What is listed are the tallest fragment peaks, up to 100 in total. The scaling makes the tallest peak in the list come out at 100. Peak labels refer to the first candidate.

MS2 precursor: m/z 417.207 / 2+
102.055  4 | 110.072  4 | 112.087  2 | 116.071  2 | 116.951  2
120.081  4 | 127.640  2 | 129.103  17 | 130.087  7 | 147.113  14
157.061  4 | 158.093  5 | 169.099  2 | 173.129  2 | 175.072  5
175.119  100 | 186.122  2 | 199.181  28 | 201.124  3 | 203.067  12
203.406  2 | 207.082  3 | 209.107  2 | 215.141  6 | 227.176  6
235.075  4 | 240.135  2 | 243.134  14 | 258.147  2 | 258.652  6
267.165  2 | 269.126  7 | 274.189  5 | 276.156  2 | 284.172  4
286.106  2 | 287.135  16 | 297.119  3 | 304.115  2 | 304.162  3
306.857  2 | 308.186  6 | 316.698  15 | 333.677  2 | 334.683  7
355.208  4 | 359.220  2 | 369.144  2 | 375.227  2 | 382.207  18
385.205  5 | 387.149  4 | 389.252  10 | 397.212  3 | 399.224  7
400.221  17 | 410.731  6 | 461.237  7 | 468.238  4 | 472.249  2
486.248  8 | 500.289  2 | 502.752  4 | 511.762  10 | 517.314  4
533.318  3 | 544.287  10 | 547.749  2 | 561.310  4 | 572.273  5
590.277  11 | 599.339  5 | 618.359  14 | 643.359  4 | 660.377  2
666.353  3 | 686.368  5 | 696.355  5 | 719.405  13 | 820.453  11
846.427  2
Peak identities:
147.113	y1+ +K
284.172	y2+ +H
355.208	y3+ +A
486.248	y4+ +M
599.339	y5+ +I
686.368	y6+ +S
235.075	b2+ +M(+15.99)S
129.103	y1-H2O+
130.087	y1-NH3+
468.238	y4-H2O+
334.683	y6-H2O++
207.082	a2+
385.205	p-CH4SO++
110.072	immonium H
Putative peptide: M(+15.99)SIMAHK
ID confidence: good
Alternative assignments: n/a
Molecular formula: C34H60N10O10S2 | Calculated monoisotopic mass: 832.3935 Da | Bonds covered: 6 of 6 | Protein: DNA-directed RNA polymerase subunit Rpo1N (rpoA1, Q6LXI8) | Location: 438-444 | Neutral mass: 832.399 Da

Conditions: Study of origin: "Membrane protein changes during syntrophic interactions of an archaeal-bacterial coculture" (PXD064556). The study covers Nitratidesulfovibrio vulgaris str. Hildenborough and Methanococcus maripaludis S2. Conditions of this sample: treatment: monoculture; material: whole cells; medium: CCMA medium, anaerobic, 37 °C; time: stationary phase. The peptides come from proteins digested with trypsin. MS instrument: Orbitrap Exploris 480 | fragmentation: HCD.